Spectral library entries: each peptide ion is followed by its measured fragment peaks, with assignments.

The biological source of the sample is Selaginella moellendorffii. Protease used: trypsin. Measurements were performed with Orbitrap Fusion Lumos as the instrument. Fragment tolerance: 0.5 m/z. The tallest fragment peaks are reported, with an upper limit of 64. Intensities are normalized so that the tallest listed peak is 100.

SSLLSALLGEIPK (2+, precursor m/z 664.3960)
244.26 ... 29 "y2"
468.68 ... 15
486.45 ... 23 "y4"
541.54 ... 30
543.45 ... 74 "y5"
544.70 ... 27
546.33 ... 100
547.33 ... 87
548.33 ... 31
577.43 ... 20
596.33 ... 16
601.35 ... 14
603.46 ... 86
604.44 ... 65
605.35 ... 26
609.92 ... 17
611.59 ... 19
627.39 ... 18
631.77 ... 15
632.61 ... 22
636.28 ... 13
639.85 ... 20
640.98 ... 16
642.49 ... 67
643.27 ... 15
644.92 ... 61
646.59 ... 58
647.48 ... 20
649.76 ... 15
650.75 ... 19
652.40 ... 49
654.03 ... 47
655.23 ... 80 "precursor-H2O^2+"
656.31 ... 68
678.93 ... 31
691.97 ... 13
706.65 ... 13
714.59 ... 26
749.63 ... 18
761.66 ... 14
767.67 ... 24 "b8-H2O"
769.73 ... 35 "y7"
770.60 ... 14 "y7 isotope"
780.64 ... 16
781.70 ... 23
782.71 ... 22
785.05 ... 13
785.73 ... 46 "b8"
786.66 ... 25 "b8 isotope"
794.16 ... 49
795.14 ... 17
809.17 ... 14
842.01 ... 14
842.81 ... 13
859.48 ... 26
866.07 ... 17
894.49 ... 19
926.59 ... 17
927.70 ... 38 "y9"
971.89 ... 33 "b10"
972.76 ... 15 "b10 isotope"
1067.71 ... 13
1084.92 ... 81 "b11"
1085.80 ... 27 "b11 isotope"
Probability: 99%

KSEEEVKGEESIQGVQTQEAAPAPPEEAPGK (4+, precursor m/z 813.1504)
301.26 ... 3 "y3"
413.00 ... 22 "y8^2+"
497.07 ... 27 "y10^2+"
497.99 ... 7
532.62 ... 5
657.33 ... 4
673.60 ... 3
696.71 ... 4
700.57 ... 4
702.36 ... 3 "b6"
706.46 ... 41 "b19^3+"
707.31 ... 5
714.77 ... 3
720.82 ... 10
723.91 ... 8
724.65 ... 6
727.60 ... 4
729.99 ... 58 "b20^3+"
730.69 ... 34
737.74 ... 7
738.70 ... 4
741.75 ... 4
744.53 ... 9
747.93 ... 26
748.72 ... 5
753.84 ... 100 "b21^3+"
754.74 ... 16
786.18 ... 13
795.42 ... 4
796.51 ... 3
803.86 ... 3
824.62 ... 23 "y8"
825.60 ... 12 "y8 isotope"
826.58 ... 4
879.86 ... 10 "b16^2+ or y18-H2O^2+"
930.36 ... 6
939.21 ... 4
960.62 ... 5
978.72 ... 3
982.57 ... 5
984.38 ... 28
985.25 ... 13
992.73 ... 95 "y10"
993.75 ... 67 "y10 isotope"
994.73 ... 22
995.70 ... 5
1000.84 ... 3
1009.29 ... 4
1018.05 ... 6
1058.86 ... 10 "b19^2+"
1059.61 ... 4
1063.77 ... 6
1064.84 ... 3
1065.94 ... 10
1066.72 ... 3
1080.88 ... 5
1094.47 ... 26 "b20^2+"
1095.33 ... 18
1104.18 ... 14
1130.03 ... 92 "b21^2+"
1130.88 ... 52
1131.84 ... 6
1214.07 ... 15 "b23^2+"
1214.95 ... 8
Probability: 99%

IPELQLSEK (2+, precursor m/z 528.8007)
211.22 ... 1
340.31 ... 1
363.26 ... 2
463.28 ... 1
464.08 ... 1
472.55 ... 100 "y8^2+"
476.38 ... 2 "y4"
507.32 ... 1
510.45 ... 1
511.52 ... 2
519.22 ... 1
520.07 ... 5 "precursor-H2O^2+"
522.34 ... 2
581.60 ... 1
604.47 ... 3 "y5"
605.50 ... 1 "y5 isotope"
653.55 ... 2
657.52 ... 2
684.13 ... 4
694.64 ... 1
717.59 ... 5 "y6"
718.51 ... 3 "y6 isotope"
813.68 ... 1
846.70 ... 13 "y7"
847.65 ... 5 "y7 isotope"
910.71 ... 1
943.68 ... 15 "y8"
944.72 ... 6 "y8 isotope"
Probability: 99%